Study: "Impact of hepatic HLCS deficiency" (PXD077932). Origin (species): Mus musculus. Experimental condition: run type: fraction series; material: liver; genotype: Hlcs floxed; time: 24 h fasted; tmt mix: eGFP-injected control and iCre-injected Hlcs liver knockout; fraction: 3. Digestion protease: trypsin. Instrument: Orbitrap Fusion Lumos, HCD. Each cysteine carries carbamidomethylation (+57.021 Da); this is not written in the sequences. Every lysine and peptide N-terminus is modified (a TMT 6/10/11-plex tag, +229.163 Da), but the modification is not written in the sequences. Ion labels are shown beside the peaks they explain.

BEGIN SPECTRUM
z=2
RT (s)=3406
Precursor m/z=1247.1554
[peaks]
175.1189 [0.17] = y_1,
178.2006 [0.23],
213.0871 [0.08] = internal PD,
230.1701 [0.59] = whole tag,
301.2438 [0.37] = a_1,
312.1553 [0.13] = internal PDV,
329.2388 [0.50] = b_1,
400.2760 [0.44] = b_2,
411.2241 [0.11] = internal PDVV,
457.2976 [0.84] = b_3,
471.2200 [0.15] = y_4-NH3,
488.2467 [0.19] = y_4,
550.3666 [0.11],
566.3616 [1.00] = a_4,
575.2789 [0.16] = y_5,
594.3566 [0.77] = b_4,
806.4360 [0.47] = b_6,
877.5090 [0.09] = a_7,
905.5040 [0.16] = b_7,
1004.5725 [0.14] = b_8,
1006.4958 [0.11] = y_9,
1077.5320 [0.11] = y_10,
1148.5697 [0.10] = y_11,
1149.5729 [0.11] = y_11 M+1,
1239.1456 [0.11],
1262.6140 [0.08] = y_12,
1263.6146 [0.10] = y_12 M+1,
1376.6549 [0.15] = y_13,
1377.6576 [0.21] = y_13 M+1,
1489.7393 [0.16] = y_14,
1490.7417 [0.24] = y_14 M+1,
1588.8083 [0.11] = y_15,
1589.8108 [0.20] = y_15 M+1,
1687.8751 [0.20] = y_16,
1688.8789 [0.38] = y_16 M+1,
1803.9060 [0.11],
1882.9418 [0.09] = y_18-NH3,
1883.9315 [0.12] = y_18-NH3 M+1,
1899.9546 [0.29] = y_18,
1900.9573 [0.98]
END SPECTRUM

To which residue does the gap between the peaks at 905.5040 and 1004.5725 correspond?
Gap: 99.0685 | Match: valine (V) | Residue mass: 99.0684

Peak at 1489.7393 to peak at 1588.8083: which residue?
Measured gap 99.0690 versus residue mass 99.0684: a match to valine (V).

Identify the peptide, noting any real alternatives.
* VAGHPDVVINNAAGNFISPSER - firm

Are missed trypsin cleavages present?
No, none.

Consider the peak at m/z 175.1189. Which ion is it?
m/z 175.1189 corresponds to y_1, i.e. the last residue (R), charge 1+.

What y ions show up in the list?
y1, y4, y5, y9, y10, y11, y12, y13, y14, y15, y16 and y18.

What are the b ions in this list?
b1, b2, b3, b4, b6, b7 and b8.